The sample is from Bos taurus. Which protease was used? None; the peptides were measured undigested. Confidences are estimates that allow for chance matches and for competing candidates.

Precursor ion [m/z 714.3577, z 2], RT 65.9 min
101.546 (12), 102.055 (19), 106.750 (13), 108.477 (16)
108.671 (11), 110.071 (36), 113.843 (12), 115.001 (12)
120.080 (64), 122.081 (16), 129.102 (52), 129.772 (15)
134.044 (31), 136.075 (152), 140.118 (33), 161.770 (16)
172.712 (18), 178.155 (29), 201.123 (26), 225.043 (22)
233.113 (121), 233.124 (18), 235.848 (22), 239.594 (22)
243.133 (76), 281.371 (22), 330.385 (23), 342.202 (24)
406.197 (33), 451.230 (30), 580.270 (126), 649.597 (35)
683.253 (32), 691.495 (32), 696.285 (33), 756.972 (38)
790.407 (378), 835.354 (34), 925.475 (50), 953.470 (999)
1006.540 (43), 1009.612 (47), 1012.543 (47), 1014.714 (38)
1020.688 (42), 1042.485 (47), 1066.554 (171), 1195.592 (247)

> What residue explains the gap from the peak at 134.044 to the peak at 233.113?
The gap comes to 99.069. The residue that fits is valine (V), residue mass 99.068.

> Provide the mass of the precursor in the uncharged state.
Computed: 1426.701 Da. Method: (m/z − 1.00728) × 2.

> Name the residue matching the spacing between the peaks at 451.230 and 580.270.
Observed 129.040, residue mass 129.043, matched to glutamate (E).

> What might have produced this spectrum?
HDVVEPLYIEVD
Estimated probability: 99%

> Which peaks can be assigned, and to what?
| m/z | ion |
|---|---|
| 134.04 | y1 |
| 233.11 | y2 |
| 451.23 | b4 |
| 580.27 | b5 |
| 790.41 | b7 |
| 953.47 | b8 |
| 1066.55 | b9 |
| 1195.59 | b10 |
| 925.48 | a8 |
| 243.13 | int IE |
| 342.20 | int IEV |
| 406.20 | int YIE |
| 102.06 | E immonium |
| 110.07 | H immonium |
| 136.08 | Y immonium |

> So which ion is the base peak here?
Peak at m/z 953.470, assigned b8: the first 8 residues (HDVVEPLY), charge 1+.

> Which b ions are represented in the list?
b4, b5, b7, b8, b9 and b10.

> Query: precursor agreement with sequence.
The computed m/z is 714.3563; the error is therefore +2.0 ppm.

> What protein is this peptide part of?
UDP-glucuronic acid decarboxylase 1 (UXS1, A0AAA9T394), residues 143 to 154.